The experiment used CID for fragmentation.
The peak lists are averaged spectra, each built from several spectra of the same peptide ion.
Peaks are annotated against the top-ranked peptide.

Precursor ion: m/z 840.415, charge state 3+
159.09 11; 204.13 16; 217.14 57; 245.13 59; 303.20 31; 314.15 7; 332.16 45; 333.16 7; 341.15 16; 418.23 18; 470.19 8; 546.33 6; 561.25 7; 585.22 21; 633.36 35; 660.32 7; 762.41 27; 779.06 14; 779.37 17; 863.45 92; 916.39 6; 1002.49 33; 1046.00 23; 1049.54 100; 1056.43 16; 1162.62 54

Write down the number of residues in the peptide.
Residue count: 23.

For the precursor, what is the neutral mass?
2518.223 Da = 3 × (m/z − 1.00728).

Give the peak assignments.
[(1049.54, "y9"), (863.45, "y8"), (245.13, "int PF"), (217.14, "int PF-CO"), (1162.62, "y10"), (332.16, "int PFS"), (633.36, "y6"), (1002.49, "y18^2"), (303.20, "y3"), (762.41, "y7"), (1046.00, "y19^2"), (585.22, "int PDQED"), (418.23, "y4"), (204.13, "y2"), (341.15, "int PDQ"), (779.06, "y21^3"), (159.09, "immonium W"), (470.19, "int PDQE"), (314.15, "int PFS-H2O"), (333.16, "int PFS isotope"), (546.33, "y5")]

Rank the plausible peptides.
- LAPFSPDQEDASVLWTESKDVGK (99%)